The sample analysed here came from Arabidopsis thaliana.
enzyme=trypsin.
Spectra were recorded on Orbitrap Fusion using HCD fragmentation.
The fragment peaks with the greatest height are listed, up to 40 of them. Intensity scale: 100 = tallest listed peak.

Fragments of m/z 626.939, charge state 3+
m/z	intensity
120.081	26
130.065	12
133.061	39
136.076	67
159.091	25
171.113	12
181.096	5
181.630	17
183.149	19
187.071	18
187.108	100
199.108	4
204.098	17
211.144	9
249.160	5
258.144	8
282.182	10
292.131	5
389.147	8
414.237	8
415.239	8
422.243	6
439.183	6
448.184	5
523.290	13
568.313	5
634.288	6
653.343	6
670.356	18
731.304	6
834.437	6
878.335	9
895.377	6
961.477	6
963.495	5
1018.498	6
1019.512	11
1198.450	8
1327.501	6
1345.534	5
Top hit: QYNLDNM[Oxidation]MDGFYIAPA - strong
Chemical formula: C83H119N19O27S2 | Monoisotopic mass: 1877.7964 Da | Explained intensity: 48% | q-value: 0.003 | Specificity: one end was not made by the enzyme | Stretches of unproven order: Q1-Y2, N3-D5, N6-M7, M8-G10, Y12-I13, P15-A16
Annotated peaks:
120.081,F immonium
136.076,Y immonium
187.108,y2
258.144,y3
282.182,internal IAP
292.131,b2
389.147,b3-NH3
634.288,b5
731.304,b6-NH3
878.335,b7-NH3
895.377,b7
1198.450,b10
1327.501,b11-H2O
1345.534,b11